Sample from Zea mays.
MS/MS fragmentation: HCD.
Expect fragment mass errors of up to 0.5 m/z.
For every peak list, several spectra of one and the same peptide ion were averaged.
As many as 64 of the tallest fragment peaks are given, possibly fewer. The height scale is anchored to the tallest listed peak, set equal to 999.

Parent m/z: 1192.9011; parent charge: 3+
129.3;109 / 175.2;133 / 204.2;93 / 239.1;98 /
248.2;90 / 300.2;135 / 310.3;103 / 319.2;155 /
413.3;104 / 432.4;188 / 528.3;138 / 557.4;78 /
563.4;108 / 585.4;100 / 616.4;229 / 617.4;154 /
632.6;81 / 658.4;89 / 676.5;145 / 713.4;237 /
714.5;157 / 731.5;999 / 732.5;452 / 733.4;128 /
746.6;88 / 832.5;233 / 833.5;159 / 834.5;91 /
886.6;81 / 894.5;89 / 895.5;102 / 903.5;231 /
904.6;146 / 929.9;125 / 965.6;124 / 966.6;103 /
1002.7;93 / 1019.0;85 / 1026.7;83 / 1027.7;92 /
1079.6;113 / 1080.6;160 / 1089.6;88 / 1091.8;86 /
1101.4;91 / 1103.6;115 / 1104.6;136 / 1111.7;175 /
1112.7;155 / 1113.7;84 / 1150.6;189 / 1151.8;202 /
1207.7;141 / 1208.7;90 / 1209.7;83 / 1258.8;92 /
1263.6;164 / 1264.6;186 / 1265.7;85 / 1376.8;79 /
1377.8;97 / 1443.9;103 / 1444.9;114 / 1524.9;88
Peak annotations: 204.2 [y2 or b4^2], 239.1 [b2], 310.3 [b3], 319.2 [y3], 432.4 [y4], 563.4 [b6], 616.4 [y5-H2O], 632.6 [y11^2], 658.4 [b7-H2O], 676.5 [b7], 713.4 [y6-H2O], 731.5 [y6], 732.5 [y6 13C], 832.5 [y7], 833.5 [y7 13C], 894.5 [b9], 903.5 [y8], 904.6 [y8 13C], 965.6 [b10], 1002.7 [y9], 1027.7 [b21^2], 1079.6 [b11], 1101.4 [b22^2], 1103.6 [y10], 1150.6 [b12], 1207.7 [b13], 1208.7 [b13 13C], 1263.6 [y11], 1376.8 [y12]
Best match: HTAPGVLSMANAGPNTN[Deamidated]GSQFFIC[Carbamidomethyl]TVATPW[Oxidation]LDGK (70%) or HTAPGVLSMANAGPN[Deamidated]TNGSQFFIC[Carbamidomethyl]TVATPW[Oxidation]LDGK (10%) or HTAPGVLSMAN[Deamidated]AGPNTNGSQFFIC[Carbamidomethyl]TVATPW[Oxidation]LDGK (10%) or HTAPGVLSMANAGPNTNGSQ[Deamidated]FFIC[Carbamidomethyl]TVATPW[Oxidation]LDGK (10%)